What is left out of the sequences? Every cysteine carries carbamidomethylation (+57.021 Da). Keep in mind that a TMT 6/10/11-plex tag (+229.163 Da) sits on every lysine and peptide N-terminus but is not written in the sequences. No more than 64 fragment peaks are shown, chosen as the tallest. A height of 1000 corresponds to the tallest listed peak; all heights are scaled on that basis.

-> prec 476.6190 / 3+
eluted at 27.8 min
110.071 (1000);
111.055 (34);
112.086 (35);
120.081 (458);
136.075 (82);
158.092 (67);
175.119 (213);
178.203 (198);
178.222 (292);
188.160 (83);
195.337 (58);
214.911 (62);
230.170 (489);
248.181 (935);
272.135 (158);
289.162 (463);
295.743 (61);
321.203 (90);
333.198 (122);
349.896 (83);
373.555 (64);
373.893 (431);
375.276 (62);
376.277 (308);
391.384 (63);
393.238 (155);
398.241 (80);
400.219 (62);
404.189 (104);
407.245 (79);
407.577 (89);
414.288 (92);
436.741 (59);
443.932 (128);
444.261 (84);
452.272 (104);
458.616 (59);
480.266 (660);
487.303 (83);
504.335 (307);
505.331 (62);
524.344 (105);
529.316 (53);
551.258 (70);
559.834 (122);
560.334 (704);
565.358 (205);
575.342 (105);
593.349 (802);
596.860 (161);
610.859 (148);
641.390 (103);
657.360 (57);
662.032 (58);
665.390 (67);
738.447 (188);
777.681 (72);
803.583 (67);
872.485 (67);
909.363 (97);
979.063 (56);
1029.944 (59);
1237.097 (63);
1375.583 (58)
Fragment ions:
- y(1), 376.277
- y(2), 504.335
- y(3), 641.390
- y(3)^2+, 321.203
- y(4), 738.447
- b(1), 393.238
- b(2), 480.266
- b(3), 593.349
- y(2)-NH3, 487.303
- b(3)-H2O, 575.342
- a(2), 452.272
- a(3), 565.358
- H immonium, 110.071
- Y immonium, 136.075
- whole tag, 230.170
Plausible peptides:
1. YSLPPHQK (99%)
Modified residues: only the fixed ones
Calculated mass: 1426.8338 Da
Mass error: +0.9 ppm
Intensity explained: 40%
Bond coverage: 7 of 7
Protein: Dihydrolipoyllysine-residue acetyltransferase component of pyruvate dehydrogenase complex, mitochondrial (Dlat, Q8BMF4)
Organism: Mus musculus
Cleavage: one end was not made by the enzyme
Residues the ladder does not order: none

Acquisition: The sample material stems from Mus musculus. Sample conditions: run type: fraction series; material: soleus muscle. Proteolytic enzyme: trypsin. Mass spectrometer: LTQ Orbitrap Elite. Fragmentation method: HCD.